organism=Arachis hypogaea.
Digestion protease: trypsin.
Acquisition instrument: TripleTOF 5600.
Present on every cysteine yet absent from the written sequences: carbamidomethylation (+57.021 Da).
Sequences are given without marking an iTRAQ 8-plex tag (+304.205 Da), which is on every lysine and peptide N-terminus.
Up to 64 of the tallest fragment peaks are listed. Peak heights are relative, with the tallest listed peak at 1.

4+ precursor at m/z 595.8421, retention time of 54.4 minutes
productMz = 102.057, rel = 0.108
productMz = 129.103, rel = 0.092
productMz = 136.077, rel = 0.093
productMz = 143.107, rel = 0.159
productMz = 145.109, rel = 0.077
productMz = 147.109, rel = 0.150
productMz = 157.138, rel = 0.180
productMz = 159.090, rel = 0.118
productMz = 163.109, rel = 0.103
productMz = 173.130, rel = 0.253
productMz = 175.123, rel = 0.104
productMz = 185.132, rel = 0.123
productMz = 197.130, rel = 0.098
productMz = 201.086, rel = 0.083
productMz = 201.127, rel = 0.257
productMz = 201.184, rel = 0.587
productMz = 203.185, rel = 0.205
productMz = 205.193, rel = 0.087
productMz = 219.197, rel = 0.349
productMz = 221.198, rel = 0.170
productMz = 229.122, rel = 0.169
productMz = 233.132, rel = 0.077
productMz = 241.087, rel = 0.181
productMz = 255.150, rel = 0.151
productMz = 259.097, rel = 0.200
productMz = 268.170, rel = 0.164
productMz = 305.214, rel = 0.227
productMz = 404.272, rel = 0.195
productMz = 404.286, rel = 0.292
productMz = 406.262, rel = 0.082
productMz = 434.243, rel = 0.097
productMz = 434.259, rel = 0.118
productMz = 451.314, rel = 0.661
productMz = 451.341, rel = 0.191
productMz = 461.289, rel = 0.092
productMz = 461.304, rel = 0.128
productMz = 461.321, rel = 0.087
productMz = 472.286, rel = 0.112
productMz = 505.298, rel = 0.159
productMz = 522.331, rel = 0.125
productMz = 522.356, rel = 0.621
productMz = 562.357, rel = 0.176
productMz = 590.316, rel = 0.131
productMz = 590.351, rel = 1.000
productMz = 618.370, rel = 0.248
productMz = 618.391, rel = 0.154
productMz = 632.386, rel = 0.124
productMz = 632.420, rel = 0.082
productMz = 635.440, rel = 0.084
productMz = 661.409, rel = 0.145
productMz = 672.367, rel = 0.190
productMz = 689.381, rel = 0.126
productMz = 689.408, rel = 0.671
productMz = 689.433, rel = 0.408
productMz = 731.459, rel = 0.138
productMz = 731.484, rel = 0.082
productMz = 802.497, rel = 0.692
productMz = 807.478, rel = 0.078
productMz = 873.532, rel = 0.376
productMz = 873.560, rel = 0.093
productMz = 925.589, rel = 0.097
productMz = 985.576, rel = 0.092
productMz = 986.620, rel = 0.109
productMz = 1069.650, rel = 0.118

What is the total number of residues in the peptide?
Residue count: 17.

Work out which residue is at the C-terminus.
K, lysine.

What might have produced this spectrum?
{"VGEVIAITVEEEGDIAK": "firm, 99%"}

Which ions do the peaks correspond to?
ion	m/z
whole tag	305.214
b1	404.286
y1	451.314
b2	461.304
y2	522.356
a3	562.357
b3	590.351
y3	635.440
b4	689.408
b5	802.497
y5	807.478
b6	873.532
b7	986.620
b8-H2O	1069.650

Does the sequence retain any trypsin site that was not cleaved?
None were missed.